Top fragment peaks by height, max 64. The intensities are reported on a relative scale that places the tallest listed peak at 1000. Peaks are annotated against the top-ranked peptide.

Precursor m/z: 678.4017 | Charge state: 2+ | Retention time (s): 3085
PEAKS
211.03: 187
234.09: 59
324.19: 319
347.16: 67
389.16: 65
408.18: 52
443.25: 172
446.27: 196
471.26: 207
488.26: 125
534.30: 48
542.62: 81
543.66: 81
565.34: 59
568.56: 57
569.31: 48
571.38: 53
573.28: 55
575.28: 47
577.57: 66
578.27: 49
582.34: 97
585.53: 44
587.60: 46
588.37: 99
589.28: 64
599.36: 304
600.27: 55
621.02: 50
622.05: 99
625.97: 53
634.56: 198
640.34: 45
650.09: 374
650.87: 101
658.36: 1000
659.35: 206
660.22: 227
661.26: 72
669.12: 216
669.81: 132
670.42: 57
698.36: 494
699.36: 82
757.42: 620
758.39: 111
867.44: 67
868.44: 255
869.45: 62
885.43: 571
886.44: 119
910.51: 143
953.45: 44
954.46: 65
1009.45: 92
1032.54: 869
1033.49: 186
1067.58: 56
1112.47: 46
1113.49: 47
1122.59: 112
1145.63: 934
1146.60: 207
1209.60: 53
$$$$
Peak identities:
ion	m/z
y2 +SK	234.09
y3 +L	347.16
y4 +V	446.27
y6 +PD	658.36
y7 +V	757.42
y8 +Q	885.43
y9 +F	1032.54
y10 +L	1145.63
y10++	573.28
b2 +PI	211.03
b3 +L	324.19
b4 +F	471.26
b5 +Q	599.36
b6 +V	698.36
b8 +PD	910.51
b9 +V	1009.45
b10 +L	1122.59
b11 +S	1209.60
y6-H2O	640.34
y8-H2O	867.44
y8-NH3	868.44
b5-NH3	582.34
a5	571.38
a6	670.42
a4 or y8++	443.25
b5 isotope	600.27
y6 isotope	659.35
b6 isotope	699.36
y7 isotope	758.39
y8-NH3 isotope	869.45
y8 isotope	886.44
y9 isotope	1033.49
y10 isotope	1146.60
Proposed sequence: PILFQVPDVLSK
Posterior probability: 99%
Precursor error: +2.1 ppm | Share of listed intensity explained: 74% | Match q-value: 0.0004 | Peptide ends: one end was not made by the enzyme | Order taken from the database: P1-I2, P7-D8

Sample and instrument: Experimental condition: run type: standard; material: synthetic tryptic peptide pool. Peptides were fragmented with CID and the spectra were recorded on Orbitrap Fusion ETD. Expect fragment mass errors of up to 0.5 m/z. Material: synthetic peptides.